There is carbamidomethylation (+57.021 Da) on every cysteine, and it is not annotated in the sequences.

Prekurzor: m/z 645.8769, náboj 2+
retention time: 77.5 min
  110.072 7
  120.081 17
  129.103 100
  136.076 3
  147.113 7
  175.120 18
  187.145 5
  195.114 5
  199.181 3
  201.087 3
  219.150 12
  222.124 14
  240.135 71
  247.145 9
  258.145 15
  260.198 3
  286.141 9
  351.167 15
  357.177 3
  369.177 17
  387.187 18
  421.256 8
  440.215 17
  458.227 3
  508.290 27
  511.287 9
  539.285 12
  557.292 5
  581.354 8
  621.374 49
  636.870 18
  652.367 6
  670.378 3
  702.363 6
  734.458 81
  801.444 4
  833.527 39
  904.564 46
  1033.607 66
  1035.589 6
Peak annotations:
175.120,y_1 +R
421.256,y_3 +FV
508.290,y_4 +S
621.374,y_5 +L
734.458,y_6 +I
833.527,y_7 +V
904.564,y_8 +A
1033.607,y_9 +E
581.354,y_10^2+ +K
258.145,b_2 +EK
387.187,b_3 +E
458.227,b_4 +A
557.292,b_5 +V
670.378,b_6 +I
240.135,b_2-H2O
369.177,b_3-H2O
440.215,b_4-H2O
539.285,b_5-H2O
652.367,b_6-H2O
636.870,prec-H2O^2+
201.087,internal-EA
219.150,internal-FV-CO
247.145,internal-FV
120.081,F immonium
Candidates:
#1 EKEAVILSFVR [confident]
Modifications: none
Calculated mass: 1289.7343 Da
Protein: DNA-binding protein SMUBP-2 (IGHMBP2, P38935)
Protein positions: 571-581
Taxon: Homo sapiens

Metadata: The sample was sourced from Homo sapiens. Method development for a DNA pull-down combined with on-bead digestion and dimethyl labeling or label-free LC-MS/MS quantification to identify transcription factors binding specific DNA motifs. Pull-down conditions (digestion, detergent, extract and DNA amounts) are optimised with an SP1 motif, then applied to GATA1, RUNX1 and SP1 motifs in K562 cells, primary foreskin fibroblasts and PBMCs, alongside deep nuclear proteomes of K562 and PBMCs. Recorded for this sample: treatment: SP1 motif DNA; method: label-free; reduction/alkylation: TCEP and MMTS. The digest was prepared with trypsin. Peptides were fragmented with HCD.